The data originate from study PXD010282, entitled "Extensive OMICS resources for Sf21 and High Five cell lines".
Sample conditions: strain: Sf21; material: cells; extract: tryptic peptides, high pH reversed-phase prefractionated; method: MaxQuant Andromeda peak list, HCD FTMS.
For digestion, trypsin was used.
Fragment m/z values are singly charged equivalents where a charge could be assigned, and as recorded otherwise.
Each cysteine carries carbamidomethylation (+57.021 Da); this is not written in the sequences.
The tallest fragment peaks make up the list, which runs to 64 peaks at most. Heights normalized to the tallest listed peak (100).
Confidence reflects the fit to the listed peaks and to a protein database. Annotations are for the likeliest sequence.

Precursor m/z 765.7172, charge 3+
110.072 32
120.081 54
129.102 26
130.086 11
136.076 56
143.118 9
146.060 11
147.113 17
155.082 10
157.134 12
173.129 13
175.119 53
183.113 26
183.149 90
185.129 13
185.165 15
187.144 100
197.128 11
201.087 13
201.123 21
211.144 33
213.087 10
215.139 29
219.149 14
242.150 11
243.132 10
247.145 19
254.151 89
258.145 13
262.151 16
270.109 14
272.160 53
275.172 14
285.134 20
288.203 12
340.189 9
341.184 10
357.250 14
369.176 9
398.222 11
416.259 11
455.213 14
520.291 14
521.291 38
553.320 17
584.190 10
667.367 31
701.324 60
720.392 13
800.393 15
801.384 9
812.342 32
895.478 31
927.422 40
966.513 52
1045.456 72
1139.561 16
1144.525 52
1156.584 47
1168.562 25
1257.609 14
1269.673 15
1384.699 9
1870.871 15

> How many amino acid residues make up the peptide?
19 residues in total.

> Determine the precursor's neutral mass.
2294.130 Da, the result of (m/z minus 1.00728) times 3.

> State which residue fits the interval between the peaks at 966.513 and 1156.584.
The observed gap, 190.071, agrees with the residue mass of tryptophan (W) with oxidation to kynurenine, 190.074.

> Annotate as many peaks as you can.
110.072 imm H, 175.119 y1, 187.144 a2, 197.128 b2-H2O, 215.139 b2, 288.203 y2, 340.189 PIE internal, 416.259 y3, 455.213 PIED internal, 553.320 y4, 667.367 y5, 895.478 y7, 927.422 y15-NH3²⁺, 966.513 y8, 1139.561 b10, 1156.584 y9, 1269.673 y10, 1384.699 y11, 1870.871 y15

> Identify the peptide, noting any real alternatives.
1) TIPIEDQNDIW[Trp->Kynurenin]AEVNHQLR [0.90]

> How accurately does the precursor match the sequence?
Theoretical m/z = 765.7170, thus error = +0.3 ppm.

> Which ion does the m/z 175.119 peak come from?
m/z 175.119, ion y1, the last residue (R), charge 1+.

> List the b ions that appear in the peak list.
b2 and b10.